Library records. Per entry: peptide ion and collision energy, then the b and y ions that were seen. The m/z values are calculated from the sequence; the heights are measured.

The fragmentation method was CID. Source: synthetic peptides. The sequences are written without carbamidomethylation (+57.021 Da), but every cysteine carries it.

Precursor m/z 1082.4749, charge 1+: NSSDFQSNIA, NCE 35
317.182 1 y3
404.141 1 b4
404.214 1 y4
532.273 3 y5
551.210 1 b5
679.268 7 b6
679.341 7 y6
766.300 4 b7
794.368 1 y7
880.343 8 b8
881.400 1 y8
968.432 1 y9
993.427 100 b9

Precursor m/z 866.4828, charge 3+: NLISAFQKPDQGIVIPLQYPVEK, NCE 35
276.155 2 y2
341.218 6 b3
375.224 1 y3
428.250 1 b4
472.277 7 y4
487.271 17 y8^2+
499.287 4 b5
500.285 2 b9^2+
543.813 9 y9^2+
593.348 2 y10^2+
635.340 11 y5
646.356 6 b6
650.338 7 b12^2+
678.400 2 y12^2+
742.430 4 y13^2+
756.414 49 b14^2+
763.398 7 y6
774.414 13 b7
812.956 83 b15^2+
848.469 57 y15^2+
876.483 1 y7
902.509 3 b8
912.517 3 y16^2+
973.535 100 y8
976.546 3 y17^2+
999.562 1 b9
1050.080 4 y18^2+
1063.586 12 b19^2+
1086.619 23 y9
1114.589 1 b10
1185.657 27 y21^2+
1185.688 27 y10
1242.199 1 y22^2+
1242.648 1 b11
1299.669 1 b12
1355.793 1 y12
1412.753 2 b13
1511.822 4 b14
1624.906 9 b15

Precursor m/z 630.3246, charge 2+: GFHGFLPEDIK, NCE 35
205.097 1 b2
260.197 20 y2
301.163 1 y5^2+
330.169 1 b6^2+
342.156 16 b3
375.224 4 y3
399.178 8 b4
431.239 1 y7^2+
459.750 1 y8^2+
500.730 2 b9^2+
504.266 1 y4
528.280 100 y9^2+
546.246 13 b5
557.272 1 b10^2+
601.319 32 y5
659.330 29 b6
714.403 14 y6
756.383 1 b7
861.472 17 y7
885.425 4 b8
918.493 60 y8
1000.452 43 b9
1055.552 2 y9
1113.536 9 b10

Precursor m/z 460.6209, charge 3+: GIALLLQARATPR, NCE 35
171.113 9 b2
175.119 2 y1
187.113 1 y3^2+
242.150 10 b3
272.172 1 y2
300.682 2 y5^2+
336.201 7 y6^2+
355.234 12 b4
373.219 2 y3
400.230 16 y7^2+
444.257 8 y4
456.772 2 y8^2+
468.318 11 b5
504.322 3 b10^2+
513.314 44 y9^2+
554.846 1 b11^2+
569.856 32 y10^2+
581.402 6 b6
600.358 1 y5
605.375 100 y11^2+
671.395 1 y6
709.461 2 b7
780.498 1 b8
936.599 1 b9
1108.684 1 b11
1138.705 1 y10

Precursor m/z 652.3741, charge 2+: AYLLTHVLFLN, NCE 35
235.108 2 b2
246.145 7 y2
348.192 3 b3
350.195 1 b6^2+
371.716 1 y6^2+
393.213 23 y3
422.240 1 y7^2+
456.271 1 b8^2+
461.276 2 b4
478.782 1 y8^2+
506.297 2 y4
529.805 26 b9^2+
535.324 2 y9^2+
562.324 1 b5
586.347 100 b10^2+
605.366 1 y5
616.856 1 y10^2+
699.382 2 b6
742.425 1 y6
798.451 6 b7
843.472 4 y7
911.535 82 b8
956.556 3 y8
1058.603 52 b9
1069.641 2 y9
1171.687 20 b10

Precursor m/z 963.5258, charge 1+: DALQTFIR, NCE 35
288.203 1 y2
300.155 1 b3
428.214 1 b4
435.271 1 y3
529.262 2 b5
536.319 2 y4
664.378 1 y5
676.330 2 b6
777.462 4 y6
789.414 3 b7
848.499 100 y7

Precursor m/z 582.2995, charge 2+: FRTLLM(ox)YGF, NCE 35
166.086 7 y1
223.108 19 y2
304.177 9 b2
316.200 1 b5^2+
386.171 49 y3
389.718 7 b6^2+
405.224 2 b3
471.249 12 b7^2+
499.760 100 b8^2+
508.765 9 y8^2+
518.309 13 b4
533.206 29 y4
631.393 39 b5
646.291 10 y5
759.375 2 y6
778.428 77 b6
860.422 9 y7
941.491 42 b7
998.513 47 b8
1016.523 2 y8

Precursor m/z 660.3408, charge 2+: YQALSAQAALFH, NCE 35
292.129 40 b2
303.145 6 y2
363.166 31 b3
379.203 1 y7^2+
416.229 22 y3
422.719 1 y8^2+
476.250 15 b4
479.261 1 y9^2+
487.266 14 y4
514.780 1 y10^2+
558.303 14 y5
563.282 5 b5
578.809 3 y11^2+
634.320 7 b6
686.362 11 y6
757.399 27 y7
762.378 7 b7
833.415 7 b8
844.431 74 y8
904.452 15 b9
957.515 39 y9
1017.536 6 b10
1028.552 100 y10
1156.611 1 y11
1164.605 3 b11

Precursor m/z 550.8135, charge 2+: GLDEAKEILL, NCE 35
171.113 2 b2
245.186 31 y2
286.140 4 b3
307.661 1 b6^2+
358.270 2 y3
372.182 1 b7^2+
408.247 1 y7^2+
415.182 14 b4
428.724 22 b8^2+
465.761 6 y8^2+
485.266 100 b9^2+
486.219 50 b5
487.313 5 y4
614.314 5 b6
615.408 12 y5
686.445 10 y6
743.357 7 b7
815.487 5 y7
856.441 87 b8
930.514 11 y8
969.525 77 b9

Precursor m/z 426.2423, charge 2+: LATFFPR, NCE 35
175.119 1 y1
185.128 34 b2
272.172 8 y2
286.176 15 b3
334.182 35 y5^2+
369.700 1 y6^2+
419.240 25 y3
433.245 2 b4
566.309 21 y4
580.313 4 b5
667.356 100 y5
677.366 1 b6
738.393 5 y6

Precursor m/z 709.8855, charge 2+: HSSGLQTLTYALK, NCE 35
225.098 20 b2
260.197 9 y2
312.130 2 b3
331.234 10 y3
369.152 2 b4
405.242 1 y7^2+
412.717 1 b8^2+
463.241 4 b9^2+
469.271 1 y8^2+
482.236 15 b5
494.297 18 y4
525.813 2 y9^2+
544.772 4 b10^2+
554.324 1 y10^2+
580.291 9 b11^2+
595.345 22 y5
610.294 16 b6
636.833 7 b12^2+
641.356 9 y12^2+
708.429 1 y6
809.477 27 y7
824.426 13 b8
925.474 19 b9
937.535 33 y8
1050.619 9 y9
1088.537 14 b10
1107.641 78 y10
1159.574 39 b11
1194.673 100 y11
1272.658 38 b12
1281.705 59 y12

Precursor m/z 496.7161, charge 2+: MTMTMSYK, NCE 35
147.113 1 y1
233.095 22 b2
310.176 3 y2
315.152 2 y5^2+
364.136 8 b3
380.672 5 y6^2+
397.208 6 y3
431.196 3 y7^2+
465.184 5 b4
528.249 8 y4
596.224 2 b5
629.296 28 y5
683.256 1 b6
760.337 100 y6
846.319 1 b7
861.384 44 y7

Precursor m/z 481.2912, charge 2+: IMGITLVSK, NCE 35
147.113 1 y1
223.652 1 y4^2+
234.145 2 y2
245.132 22 b2
274.176 1 y5^2+
302.153 3 b3
333.213 1 y3
359.229 1 y7^2+
415.237 5 b4
424.749 3 y8^2+
446.297 2 y4
516.285 1 b5
547.345 15 y5
629.369 1 b6
660.429 3 y6
717.451 100 y7
728.438 1 b7
815.470 1 b8
848.491 10 y8